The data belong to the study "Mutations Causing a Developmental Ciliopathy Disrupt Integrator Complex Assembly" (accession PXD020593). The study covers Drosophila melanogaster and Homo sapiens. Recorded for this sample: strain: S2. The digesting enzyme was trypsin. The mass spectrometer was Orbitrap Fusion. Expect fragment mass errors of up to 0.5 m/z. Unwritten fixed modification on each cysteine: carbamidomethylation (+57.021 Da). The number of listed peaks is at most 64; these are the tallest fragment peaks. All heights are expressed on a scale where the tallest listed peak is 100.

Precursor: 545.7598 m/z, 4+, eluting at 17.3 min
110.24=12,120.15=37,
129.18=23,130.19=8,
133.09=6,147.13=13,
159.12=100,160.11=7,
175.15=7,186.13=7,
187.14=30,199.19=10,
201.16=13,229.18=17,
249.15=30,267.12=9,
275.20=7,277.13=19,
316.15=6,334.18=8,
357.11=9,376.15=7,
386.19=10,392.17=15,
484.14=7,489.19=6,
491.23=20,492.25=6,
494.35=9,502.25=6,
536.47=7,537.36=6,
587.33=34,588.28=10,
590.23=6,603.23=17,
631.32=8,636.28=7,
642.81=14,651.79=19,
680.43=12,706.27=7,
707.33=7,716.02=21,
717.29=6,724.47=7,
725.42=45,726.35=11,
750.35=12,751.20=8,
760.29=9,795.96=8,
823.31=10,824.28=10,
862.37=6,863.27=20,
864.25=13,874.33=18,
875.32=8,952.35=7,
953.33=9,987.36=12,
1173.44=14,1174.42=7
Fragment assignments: y(1) = 175.15, y(3) = 392.17, y(4) = 491.23, y(6) = 750.35, b(10)++ = 587.33, b(13)++ = 680.43, b(14)++ = 716.02, b(15)++ = 795.96, y(8)-H2O = 874.33, a(2) = 199.19, imm(H) = 110.24, y(4) iso1 = 492.25, y(6) iso1 = 751.20
Proposed peptides:
- LLDEHMVQAHGGAACVVCGR | highly likely, 90%
Modifications: only the fixed ones
Molecular formula: C89H146N30O28S3
Calculated mass: 2179.0085 Da
Error: +0.7 ppm
Matched intensity: 21%
Cleavages seen: 7 of 19
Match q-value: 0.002
Protein: LD35215p (Dmel\CG2129, Q9W3J4)
Location: 282-301